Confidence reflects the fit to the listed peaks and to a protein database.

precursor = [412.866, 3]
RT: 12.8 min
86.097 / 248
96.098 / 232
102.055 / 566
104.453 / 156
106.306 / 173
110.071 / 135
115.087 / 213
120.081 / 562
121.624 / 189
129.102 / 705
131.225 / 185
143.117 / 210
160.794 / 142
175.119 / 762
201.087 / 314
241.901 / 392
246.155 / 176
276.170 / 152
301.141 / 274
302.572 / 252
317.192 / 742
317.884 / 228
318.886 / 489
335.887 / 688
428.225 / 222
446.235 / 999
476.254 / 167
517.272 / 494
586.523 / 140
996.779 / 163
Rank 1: FKAEDEAEAAR
Assignment confidence: 0.99
Mods: none; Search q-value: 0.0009; Neutral mass: 1235.576 Da; Residues the ladder does not order: F1-K2, A3-E4, D5-E6
Peak labels:
  102.055 Imm-E
  120.081 Imm-F
  175.119 y1
  201.087 int(AE)
  246.155 y2
  276.170 b2
  317.192 y3
  428.225 y4-18
  446.235 y4
  476.254 b4
  517.272 y5

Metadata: Sample origin: Aspergillus brasiliensis CBS 101740. Experimental condition: strain: CBS 101740; material: conidia; treatment: pulsed light; dose: 1.24 J/cm2. For digestion, trypsin was used. Acquisition was done on Q Exactive HF.